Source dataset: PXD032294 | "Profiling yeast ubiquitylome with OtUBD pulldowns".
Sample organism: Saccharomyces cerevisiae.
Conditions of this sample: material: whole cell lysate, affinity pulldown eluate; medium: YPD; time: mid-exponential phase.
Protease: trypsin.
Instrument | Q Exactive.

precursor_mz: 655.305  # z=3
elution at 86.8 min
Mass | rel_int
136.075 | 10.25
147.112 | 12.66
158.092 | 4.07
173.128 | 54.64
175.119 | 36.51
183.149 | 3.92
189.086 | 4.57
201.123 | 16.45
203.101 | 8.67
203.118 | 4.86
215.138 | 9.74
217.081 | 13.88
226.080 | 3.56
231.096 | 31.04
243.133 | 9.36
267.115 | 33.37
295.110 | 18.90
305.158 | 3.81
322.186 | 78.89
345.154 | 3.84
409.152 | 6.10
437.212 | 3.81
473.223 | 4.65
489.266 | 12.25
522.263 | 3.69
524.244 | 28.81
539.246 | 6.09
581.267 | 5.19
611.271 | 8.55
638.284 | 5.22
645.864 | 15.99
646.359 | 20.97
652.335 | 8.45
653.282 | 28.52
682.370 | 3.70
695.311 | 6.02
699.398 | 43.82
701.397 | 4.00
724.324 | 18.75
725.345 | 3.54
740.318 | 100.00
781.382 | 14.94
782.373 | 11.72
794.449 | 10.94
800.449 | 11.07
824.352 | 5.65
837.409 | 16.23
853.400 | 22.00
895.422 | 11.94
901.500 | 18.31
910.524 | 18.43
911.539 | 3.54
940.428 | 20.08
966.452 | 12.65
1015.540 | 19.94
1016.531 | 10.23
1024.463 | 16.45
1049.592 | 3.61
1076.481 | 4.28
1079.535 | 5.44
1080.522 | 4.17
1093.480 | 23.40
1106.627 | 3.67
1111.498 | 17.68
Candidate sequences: {"SINSHLENESLSESDFR": "99%"}
PTMs: none; Monoisotopic mass: 1962.8919 Da; Bond coverage: 12 of 16; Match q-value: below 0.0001
Annotated peaks:
- 158.092: y1-NH3+
- 173.128: a2+
- 175.119: y1+
- 189.086: int(ES-CO)
- 201.123: b2+
- 215.138: int(LE-CO)
- 217.081: int(ES)
- 243.133: int(LE)
- 305.158: y2-NH3+
- 322.186: y2+
- 437.212: y3+
- 524.244: y4+
- 652.335: b6+
- 653.282: y5+
- 740.318: y6+
- 781.382: b7+
- 853.400: y7+
- 895.422: b8+
- 940.428: y8+
- 1024.463: b9+
- 1093.480: b10-H2O+
- 1111.498: b10+